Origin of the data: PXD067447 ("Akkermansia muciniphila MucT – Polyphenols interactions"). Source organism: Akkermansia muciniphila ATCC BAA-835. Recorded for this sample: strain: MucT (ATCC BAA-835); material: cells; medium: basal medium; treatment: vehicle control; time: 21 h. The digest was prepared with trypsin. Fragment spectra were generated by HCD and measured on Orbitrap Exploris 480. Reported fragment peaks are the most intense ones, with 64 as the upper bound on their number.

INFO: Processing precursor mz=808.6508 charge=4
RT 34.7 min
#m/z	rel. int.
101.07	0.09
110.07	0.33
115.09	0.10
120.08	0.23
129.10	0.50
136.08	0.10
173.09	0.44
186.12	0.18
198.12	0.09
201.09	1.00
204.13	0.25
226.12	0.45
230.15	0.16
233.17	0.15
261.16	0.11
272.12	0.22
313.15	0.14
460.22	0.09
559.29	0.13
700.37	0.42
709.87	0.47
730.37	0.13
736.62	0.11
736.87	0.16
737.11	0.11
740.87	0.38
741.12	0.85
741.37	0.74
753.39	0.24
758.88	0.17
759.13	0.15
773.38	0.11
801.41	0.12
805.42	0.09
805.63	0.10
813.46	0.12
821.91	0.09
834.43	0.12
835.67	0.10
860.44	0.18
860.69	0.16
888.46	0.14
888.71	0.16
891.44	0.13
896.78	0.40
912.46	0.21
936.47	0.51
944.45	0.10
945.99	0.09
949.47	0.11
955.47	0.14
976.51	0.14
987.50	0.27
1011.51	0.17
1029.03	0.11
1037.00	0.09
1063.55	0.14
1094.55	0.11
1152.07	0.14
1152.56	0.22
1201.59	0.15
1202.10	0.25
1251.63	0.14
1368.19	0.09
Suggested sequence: AEAPQSFVVDMGKPYQVSSFSYLPRQDGK - very strong, 99%
Modifications: none | Chemical formula: C145H219N37O45S | Calculated mass: 3230.5706 Da | Mass error: +1.1 ppm | Share of listed intensity explained: 61% | Backbone bonds with an ion: 14 of 28 | Protein's organism: Akkermansia muciniphila | Precursor neutral mass: 3230.574 Da
Labelled peaks:
201.09 → b2
741.12 → y26++++ isotope
741.37 → y26++++ 2nd isotope
936.47 → y16++
129.10 → y1-H2O
173.09 → a2
700.37 → y6
740.87 → y26++++
987.50 → y26+++
204.13 → y2
1202.10 → y21++ isotope
120.08 → immonium F
272.12 → b3
1152.56 → y20++ isotope
912.46 → y24+++
186.12 → y2-H2O
1201.59 → y21++
976.51 → y8
1063.55 → y9
313.15 → internal-PQS
1152.07 → y20++
559.29 → internal-PQSFV
834.43 → y22+++
813.46 → y7
801.41 → y21+++
1029.03 → y18++
1094.55 → y19++
136.08 → immonium Y
460.22 → internal-PQSF
101.07 → immonium Q
1368.19 → y24++